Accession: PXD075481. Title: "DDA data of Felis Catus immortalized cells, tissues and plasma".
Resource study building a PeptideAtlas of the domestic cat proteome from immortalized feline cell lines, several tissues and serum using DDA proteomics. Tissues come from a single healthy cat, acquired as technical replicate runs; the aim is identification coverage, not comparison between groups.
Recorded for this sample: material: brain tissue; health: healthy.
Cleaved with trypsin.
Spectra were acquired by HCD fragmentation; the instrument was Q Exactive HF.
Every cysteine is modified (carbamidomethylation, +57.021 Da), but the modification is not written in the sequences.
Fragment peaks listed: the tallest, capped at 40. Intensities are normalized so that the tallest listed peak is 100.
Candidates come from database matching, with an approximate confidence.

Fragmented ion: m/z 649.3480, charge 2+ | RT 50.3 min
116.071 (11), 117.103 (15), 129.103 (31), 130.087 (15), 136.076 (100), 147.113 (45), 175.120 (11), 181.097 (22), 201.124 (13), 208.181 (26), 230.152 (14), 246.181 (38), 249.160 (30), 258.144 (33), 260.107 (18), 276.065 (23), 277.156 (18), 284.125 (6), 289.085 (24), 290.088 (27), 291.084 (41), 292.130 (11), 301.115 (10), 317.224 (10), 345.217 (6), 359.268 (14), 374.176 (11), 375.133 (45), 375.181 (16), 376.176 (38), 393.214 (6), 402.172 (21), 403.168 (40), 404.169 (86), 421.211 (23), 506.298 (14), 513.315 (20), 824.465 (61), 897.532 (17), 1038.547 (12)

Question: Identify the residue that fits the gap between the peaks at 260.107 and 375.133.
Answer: The gap comes to 115.026. The residue that fits is aspartate (D), residue mass 115.027.

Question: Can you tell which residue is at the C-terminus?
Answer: Arginine (R).

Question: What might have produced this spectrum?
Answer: {"VCDVPVDQLPR": "90%"}

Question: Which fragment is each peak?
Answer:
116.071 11 n/a
117.103 15 n/a
129.103 31 n/a
130.087 15 n/a
136.076 100 n/a
147.113 45 n/a
175.120 11 y1
181.097 22 n/a
201.124 13 n/a
208.181 26 n/a
230.152 14 n/a
246.181 38 n/a
249.160 30 n/a
258.144 33 n/a
260.107 18 b2
276.065 23 n/a
277.156 18 n/a
284.125 6 n/a
289.085 24 n/a
290.088 27 n/a
291.084 41 n/a
292.130 11 n/a
301.115 10 n/a
317.224 10 n/a
345.217 6 n/a
359.268 14 n/a
374.176 11 n/a
375.133 45 b3
375.181 16 n/a
376.176 38 n/a
393.214 6 n/a
402.172 21 n/a
403.168 40 n/a
404.169 86 n/a
421.211 23 n/a
506.298 14 n/a
513.315 20 y4
824.465 61 y7
897.532 17 n/a
1038.547 12 n/a

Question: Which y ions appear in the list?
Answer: y1, y4 and y7.